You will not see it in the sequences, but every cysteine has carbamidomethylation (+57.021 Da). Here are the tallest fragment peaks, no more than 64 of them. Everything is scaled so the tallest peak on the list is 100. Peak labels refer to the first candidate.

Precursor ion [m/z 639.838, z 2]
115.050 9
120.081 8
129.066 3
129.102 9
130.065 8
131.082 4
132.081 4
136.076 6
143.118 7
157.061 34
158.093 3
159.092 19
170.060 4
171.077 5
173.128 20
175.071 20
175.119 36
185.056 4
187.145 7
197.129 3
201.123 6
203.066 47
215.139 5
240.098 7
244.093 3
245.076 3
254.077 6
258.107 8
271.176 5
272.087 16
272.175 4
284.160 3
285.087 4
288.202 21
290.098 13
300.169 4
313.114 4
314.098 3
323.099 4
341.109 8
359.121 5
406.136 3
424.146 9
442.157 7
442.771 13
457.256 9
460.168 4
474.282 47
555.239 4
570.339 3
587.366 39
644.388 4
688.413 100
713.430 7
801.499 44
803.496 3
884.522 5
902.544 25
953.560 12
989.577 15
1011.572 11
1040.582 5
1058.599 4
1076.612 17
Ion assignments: y1-NH3 158.093; imm W 159.092; a2 175.071; y1 175.119; b2-H2O 185.056; int(TL-CO) 187.145; int(TL-H2O) 197.129; b2 203.066; int(TL) 215.139; y2-NH3 271.176; b3-H2O 272.087; int(LW-CO) 272.175; y2 288.202; b3 290.098; int(LW) 300.169; b4-H2O 359.121; y7-H2O^2+ 442.771; y3-NH3 457.256; b5-H2O 460.168; y3 474.282; y4-NH3 570.339; y4 587.366; y5 688.413; y6 801.499; y7 902.544; y8 989.577; y9-H2O 1058.599; y9 1076.612
Hits:
  SDSSTLTLWLR - 99%
Share of listed intensity explained: 68%; Species: Homo sapiens; Precursor neutral mass: 1277.661 Da; Order not shown by the fragments: S1-D2

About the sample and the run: This one is from Homo sapiens. Fragmentation method: HCD.